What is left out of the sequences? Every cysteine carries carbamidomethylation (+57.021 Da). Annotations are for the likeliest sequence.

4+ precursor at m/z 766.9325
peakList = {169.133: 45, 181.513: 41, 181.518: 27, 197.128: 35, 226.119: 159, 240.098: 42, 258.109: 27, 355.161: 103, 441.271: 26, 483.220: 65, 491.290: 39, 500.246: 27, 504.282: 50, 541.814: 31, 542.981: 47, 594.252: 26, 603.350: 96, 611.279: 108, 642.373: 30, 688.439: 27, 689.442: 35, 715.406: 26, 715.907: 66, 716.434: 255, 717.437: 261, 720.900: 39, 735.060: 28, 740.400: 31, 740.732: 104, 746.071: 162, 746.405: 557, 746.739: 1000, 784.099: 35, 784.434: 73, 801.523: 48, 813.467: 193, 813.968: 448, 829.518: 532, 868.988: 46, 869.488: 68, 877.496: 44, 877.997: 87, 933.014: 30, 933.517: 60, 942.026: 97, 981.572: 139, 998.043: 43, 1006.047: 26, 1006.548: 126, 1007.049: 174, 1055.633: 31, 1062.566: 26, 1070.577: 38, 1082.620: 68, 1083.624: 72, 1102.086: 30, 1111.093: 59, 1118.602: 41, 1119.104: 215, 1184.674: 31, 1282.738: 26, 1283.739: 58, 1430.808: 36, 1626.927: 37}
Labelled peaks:
355.16  internal-PQE
441.27  internal-DIVL
483.22  internal-PQEQ
491.29  y9^2
504.28  b4
541.81  y10^2
603.35  b5
611.28  internal-PQEQQ
688.44  a6
715.41  y13^2
716.43  b6
746.07  y20^3
801.52  a7
813.47  y15^2
829.52  b7
868.99  y16-NH3^2
869.49  y16-NH3^2+i
877.50  y16^2
878.00  y16^2+i
933.01  y17-NH3^2
933.52  y17-NH3^2+i
981.57  y9
1006.05  y18^2
1082.62  y10
1083.62  y10+i
1118.60  y20^2
1282.74  y12
Interpretation: KFDIVLIPQEQQPVFSITPDKVQLGPK
Estimated confidence: 0.90
Alternative assignments: none found
PTMs: none; Formula: C143H230N34O40; Calculated mass: 3063.7009 Da; Error: +0.0 ppm; Intensity explained: 37%; Bond coverage: 11 of 26; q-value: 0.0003; Source protein: Uncharacterized protein (CHLRE_01g025400v5, A0A2K3E6E5); Taxon: Chlamydomonas reinhardtii; Measured neutral mass: 3063.701 Da

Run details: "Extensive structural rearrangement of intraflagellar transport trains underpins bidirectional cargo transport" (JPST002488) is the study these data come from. Sample species: Chlamydomonas reinhardtii. Recorded for this sample: strain: CC-4422 (dhc1b-3, mt+); genotype: dhc1b-3 temperature-sensitive dynein-2 heavy chain mutant; material: cilia; treatment: 34 °C for 10 hours, in situ DSSO cross-linking; medium: Tris-acetate-phosphate (TAP); extract: DSSO cross-linked peptides, size exclusion chromatography fraction; fraction: SEC B2. The proteins were cleaved with trypsin. Instrument = Orbitrap Eclipse.